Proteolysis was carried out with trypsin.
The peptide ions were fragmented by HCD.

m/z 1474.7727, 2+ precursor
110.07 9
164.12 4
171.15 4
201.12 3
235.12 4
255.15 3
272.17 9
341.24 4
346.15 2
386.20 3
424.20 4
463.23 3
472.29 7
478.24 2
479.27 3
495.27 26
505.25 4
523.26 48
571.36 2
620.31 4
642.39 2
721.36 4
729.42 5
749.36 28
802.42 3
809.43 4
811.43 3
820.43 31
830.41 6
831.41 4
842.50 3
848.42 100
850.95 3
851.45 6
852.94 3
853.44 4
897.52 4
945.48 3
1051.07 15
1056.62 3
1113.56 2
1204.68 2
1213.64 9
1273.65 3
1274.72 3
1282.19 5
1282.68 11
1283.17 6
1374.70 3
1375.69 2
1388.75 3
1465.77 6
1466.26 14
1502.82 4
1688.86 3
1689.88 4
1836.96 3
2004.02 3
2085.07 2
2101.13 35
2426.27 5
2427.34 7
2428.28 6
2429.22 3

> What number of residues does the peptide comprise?
27 residues long.

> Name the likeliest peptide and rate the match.
VTGQHPEVPPAFWNNAFTLLSAVSLPR
Certainty: secure, 99%

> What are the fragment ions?
- y2, 272.17
- y4, 472.29
- y5, 571.36
- y6, 642.39
- y7, 729.42
- y8, 842.50
- y14, 1502.82
- y19, 2101.13
- y19(2+), 1051.07
- y22, 2426.27
- y22(2+), 1213.64
- y23(2+), 1282.19
- y25(2+), 1374.70
- b2, 201.12
- b4, 386.20
- b5, 523.26
- b6, 620.31
- b7, 749.36
- b8, 848.42
- b9, 945.48
- b11, 1113.56
- y2-17, 255.15
- b5-18, 505.25
- b8-18, 830.41
- b8-17, 831.41
- b24-18(2+), 1273.65
- a5, 495.27
- a7, 721.36
- a8, 820.43
- precursor-18(2+), 1465.77
- precursor-17(2+), 1466.26
- internal HP, 235.12
- internal TGQH, 424.20
- internal HPEV, 463.23
- immonium H, 110.07
- y23(2+)+i, 1282.68

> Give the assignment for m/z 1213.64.
The signal at m/z 1213.64 corresponds to y22(2+), namely the last 22 residues (PEVPPAFWNNAFTLLSAVSLPR), charge 2+.